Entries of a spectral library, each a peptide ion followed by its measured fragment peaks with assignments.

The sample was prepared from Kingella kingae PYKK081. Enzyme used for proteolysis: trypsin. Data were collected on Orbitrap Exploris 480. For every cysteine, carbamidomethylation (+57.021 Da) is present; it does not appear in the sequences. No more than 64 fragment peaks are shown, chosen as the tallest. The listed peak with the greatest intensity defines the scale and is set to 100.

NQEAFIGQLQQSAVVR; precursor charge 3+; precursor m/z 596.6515
[120.0812,12%] immonium F
[126.1818,10%]
[129.1032,17%]
[149.0716,13%]
[175.0913,12%]
[175.1194,19%] y1
[186.0881,20%] int(GQ)
[187.1080,9%]
[187.1445,22%]
[203.0843,16%]
[228.3282,100%]
[232.6333,9%]
[243.1099,16%] b2
[297.7873,10%]
[302.5226,10%]
[352.1762,9%]
[381.1421,9%]
[385.2201,13%] y7-H2O++
[426.1609,14%] b4-NH3
[443.1876,11%] b4
[485.3080,46%]
[531.3276,37%] y5
[590.2603,16%] b5
[659.3816,68%] y6
[731.4374,20%]
[770.4153,19%] y7-NH3
[771.4405,10%]
[787.4415,62%] y7
[900.5372,19%] y8
How sure: confident

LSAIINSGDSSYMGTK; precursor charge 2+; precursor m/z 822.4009
[129.1025,22%] y1-H2O
[130.0866,3%] y1-NH3
[131.6663,3%]
[147.1131,10%] y1
[157.0978,3%]
[157.1340,14%]
[173.1286,5%] a2
[183.1130,20%] b2-H2O
[187.1081,8%]
[187.1445,9%]
[199.1815,7%] int(II-CO)
[201.1242,11%] b2
[209.1294,4%]
[227.1761,6%] int(II)
[228.1358,6%] int(IN)
[228.3365,24%]
[254.1501,59%] b3-H2O
[272.1606,42%] b3
[298.2139,4%] int(AII)
[305.1818,11%] y3
[315.1698,4%]
[337.5045,4%]
[345.2127,15%]
[357.2512,30%] a4
[385.2452,34%] b4
[436.2245,11%] y4
[599.2930,7%] y5
[623.3230,7%]
[773.3484,13%] y7
[804.3996,4%]
[888.3786,6%] y8
[945.4038,27%] y9
[1032.4301,24%] y10
[1033.4463,12%]
[1034.4258,7%]
[1129.4548,14%] y11-NH3
[1138.4290,4%]
[1146.4810,100%] y11
[1242.5424,8%] y12-NH3
[1259.5536,69%] y12
[1373.6527,5%]
[2257.1882,4%]
How sure: confident

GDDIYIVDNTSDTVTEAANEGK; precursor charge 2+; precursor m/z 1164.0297
[136.0755,16%] immonium Y
[140.8360,7%]
[149.5027,8%]
[201.1229,8%] int(TV)
[204.1358,15%] y2
[205.2839,6%]
[228.3282,100%]
[249.1602,15%] int(IY-CO)
[277.1553,22%] int(IY)
[288.0826,46%] b3
[311.2444,7%]
[325.0813,7%]
[355.1641,10%]
[373.1749,23%]
[392.1816,10%] int(DIY)
[401.1669,36%] b4
[406.1261,9%]
[442.5214,7%]
[447.2199,22%] y4
[451.1474,15%]
[505.2583,7%]
[518.2472,24%]
[519.2074,12%]
[536.2332,19%] a5
[546.2189,14%] b5-H2O
[564.2296,58%] b5
[589.2958,51%] y6
[649.3178,13%] a6
[659.2968,9%] b6-H2O
[663.2985,9%]
[677.3181,21%] b6
[678.3068,13%]
[701.3233,9%]
[718.3356,22%] y7
[719.3508,7%]
[819.3834,57%] y8
[918.4510,13%] y9
[1019.4971,13%] y10
[1134.5259,19%] y11
[1221.5577,39%] y12
[1322.6002,17%] y13
[1433.6798,9%]
[1436.6465,13%] y14
[1437.6654,14%]
[1534.6403,19%] y15-NH3
[1551.6603,39%] y15
[1552.6930,34%]
[1650.7472,62%] y16
[1652.7294,12%]
[1763.8434,13%] y17
How sure: confident

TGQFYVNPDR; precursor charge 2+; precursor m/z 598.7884
[120.0812,2%] immonium F
[129.0661,2%]
[129.1024,4%]
[131.0816,6%] a2
[136.0758,6%] immonium Y
[147.1136,3%]
[159.0767,15%] b2
[159.0917,1%]
[162.0565,1%]
[169.0610,2%]
[175.1189,15%] y1
[176.1030,8%]
[186.0873,7%] int(GQ)
[201.1239,5%]
[228.3281,11%]
[229.1195,3%]
[230.1516,1%]
[231.1134,2%]
[248.1373,3%] int(QF-CO)
[259.1092,1%]
[259.1408,4%] a3
[269.1247,2%] b3-H2O
[276.1366,3%] int(QF)
[283.1442,2%] int(FY-CO)
[287.1354,36%] b3
[294.1482,3%]
[311.1404,3%] int(FY)
[333.1574,2%] int(GQF)
[345.2156,4%]
[370.1727,4%] y3-NH3
[387.1990,24%] y3
[389.1802,3%]
[394.1780,1%]
[405.1775,3%]
[406.2094,4%] a4
[407.2248,2%]
[416.1938,2%] b4-H2O
[422.1731,3%]
[434.2050,10%] b4
[439.1951,1%] int(QFY)
[484.2179,4%] y4-NH3
[501.2421,40%] y4
[521.2419,2%]
[552.2484,4%]
[562.2340,2%]
[569.2727,2%]
[570.2968,3%]
[571.3116,1%]
[579.2569,3%] b5-H2O
[581.2861,2%]
[590.7785,1%]
[629.3604,2%]
[696.3342,1%] b6
[697.3465,1%]
[763.3747,87%] y6
[859.4567,1%]
[910.4424,100%] y7
[1020.4914,24%] y8-H2O
[1021.4808,6%] y8-NH3
[1038.4976,6%] y8
[1078.4845,1%]
[1095.5334,4%]
[1178.5597,5%]
[1195.5800,13%]
How sure: confident

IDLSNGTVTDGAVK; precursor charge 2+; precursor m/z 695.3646
[129.1023,13%] y1-H2O
[130.0651,5%]
[130.0865,5%] y1-NH3
[147.1128,14%] y1
[159.0935,5%]
[159.1129,76%]
[170.0601,14%]
[183.1128,11%]
[187.0876,5%]
[187.1077,70%]
[187.1416,12%]
[201.1236,30%] a2
[204.1346,6%]
[211.1082,4%] b2-H2O
[215.1392,6%]
[228.3279,14%]
[229.1182,28%] b2
[246.1818,4%] y2
[268.1297,4%]
[298.1401,5%]
[305.1833,4%]
[311.1721,6%]
[316.1505,67%]
[339.1666,4%]
[345.2139,17%]
[357.1765,6%]
[362.2041,17%]
[374.2416,10%] y4
[433.2409,18%]
[454.2282,4%]
[489.2674,5%] y5
[504.2793,5%]
[561.2990,20%]
[590.3150,12%] y6
[597.2646,4%]
[662.3383,13%]
[689.3829,9%] y7
[701.3552,4%] b7
[719.3696,49%]
[747.3686,6%]
[775.3909,4%]
[790.4307,8%] y8
[830.3988,11%]
[847.4541,15%] y9
[848.4137,37%]
[862.4316,9%]
[903.4471,6%]
[919.4485,24%]
[933.4607,9%]
[944.4756,4%] y10-NH3
[958.4551,11%]
[961.4918,17%] y10
[976.4691,100%]
[1031.5072,6%] y11-NH3
[1048.5240,31%] y11
[1057.5321,4%]
[1062.5146,8%]
[1075.5377,32%]
[1161.6060,6%] y12
[1186.5720,5%]
[1204.5813,17%]
[1276.6530,4%] y13
[1372.6678,13%]
[1389.6519,8%]
How sure: confident